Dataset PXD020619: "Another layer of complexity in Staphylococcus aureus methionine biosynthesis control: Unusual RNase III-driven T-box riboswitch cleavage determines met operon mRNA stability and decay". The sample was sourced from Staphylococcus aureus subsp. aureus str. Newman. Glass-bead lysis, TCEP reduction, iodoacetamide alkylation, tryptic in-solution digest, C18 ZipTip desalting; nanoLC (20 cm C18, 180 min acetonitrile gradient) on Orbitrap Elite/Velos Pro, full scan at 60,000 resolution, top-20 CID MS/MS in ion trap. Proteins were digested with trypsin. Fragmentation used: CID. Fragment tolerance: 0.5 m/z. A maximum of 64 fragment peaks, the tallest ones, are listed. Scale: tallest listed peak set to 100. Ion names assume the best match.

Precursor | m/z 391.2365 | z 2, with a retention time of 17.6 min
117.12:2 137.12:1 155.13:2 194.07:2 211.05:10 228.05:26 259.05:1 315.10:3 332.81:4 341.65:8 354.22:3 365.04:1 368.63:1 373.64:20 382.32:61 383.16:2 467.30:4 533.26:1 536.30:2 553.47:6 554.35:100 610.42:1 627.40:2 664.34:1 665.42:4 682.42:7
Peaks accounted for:
ion	m/z
y1	155.13
b2-NH3	211.05
b2	228.05
b3	315.10
y6-H2O 2+	332.81
y6 2+	341.65
y3	354.22
precursor-H2O 2+	382.32
y4	467.30
y5	554.35
y6-NH3	665.42
y6	682.42
Rank 1: VQSLAQK[Label:13C(6)15N(2)]
Match probability: 99%
Molecular formula: C27[13C]6H60N8[15N]2O11
Backbone bonds with an ion: 5 of 6
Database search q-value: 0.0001
Source protein: Phosphate acetyltransferase (pta, P65862)
Location: 53-59
Species: Staphylococcus aureus
Precursor neutral mass: 780.458 Da
Residues whose order the peaks leave open: A5-Q6